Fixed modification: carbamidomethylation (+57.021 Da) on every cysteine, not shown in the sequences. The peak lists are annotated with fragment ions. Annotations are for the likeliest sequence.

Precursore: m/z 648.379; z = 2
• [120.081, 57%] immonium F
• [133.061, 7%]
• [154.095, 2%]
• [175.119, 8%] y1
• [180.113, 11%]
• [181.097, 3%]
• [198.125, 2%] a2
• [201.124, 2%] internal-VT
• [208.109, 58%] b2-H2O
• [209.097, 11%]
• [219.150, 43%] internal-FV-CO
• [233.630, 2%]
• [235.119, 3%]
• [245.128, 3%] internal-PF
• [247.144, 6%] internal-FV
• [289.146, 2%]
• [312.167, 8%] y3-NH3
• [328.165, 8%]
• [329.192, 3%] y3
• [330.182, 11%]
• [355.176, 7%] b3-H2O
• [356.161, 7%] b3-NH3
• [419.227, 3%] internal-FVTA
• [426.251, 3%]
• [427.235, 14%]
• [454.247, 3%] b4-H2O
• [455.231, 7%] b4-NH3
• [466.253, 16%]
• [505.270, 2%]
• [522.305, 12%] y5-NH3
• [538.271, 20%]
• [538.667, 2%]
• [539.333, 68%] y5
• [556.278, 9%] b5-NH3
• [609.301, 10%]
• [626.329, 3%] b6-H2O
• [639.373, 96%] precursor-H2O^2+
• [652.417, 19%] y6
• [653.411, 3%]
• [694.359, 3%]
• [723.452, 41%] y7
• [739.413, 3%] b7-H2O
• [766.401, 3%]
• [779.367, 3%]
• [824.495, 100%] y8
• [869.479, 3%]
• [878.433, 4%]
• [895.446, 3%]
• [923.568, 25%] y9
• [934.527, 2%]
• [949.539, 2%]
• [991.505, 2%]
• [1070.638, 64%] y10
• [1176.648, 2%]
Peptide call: QPFVTAIPLGPR (confident)
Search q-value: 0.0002; Protein match: Ribosomal RNA small subunit methyltransferase E (BruAb2_0470, Q578P2); Protein's organism: Brucella abortus; Neutral mass: 1294.743 Da; Order not fixed by the main ion series: Q1-P2, P8-L9, G10-P11

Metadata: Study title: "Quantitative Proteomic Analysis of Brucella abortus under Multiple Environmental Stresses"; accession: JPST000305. The sample comes from Brucella abortus. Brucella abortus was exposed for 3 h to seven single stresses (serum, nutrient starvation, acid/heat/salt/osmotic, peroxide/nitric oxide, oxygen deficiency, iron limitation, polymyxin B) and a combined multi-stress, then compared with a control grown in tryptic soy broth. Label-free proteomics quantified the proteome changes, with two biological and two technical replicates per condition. Conditions of this sample: strain: 104-M; material: cells. enzyme=trypsin. Recorded on Q Exactive.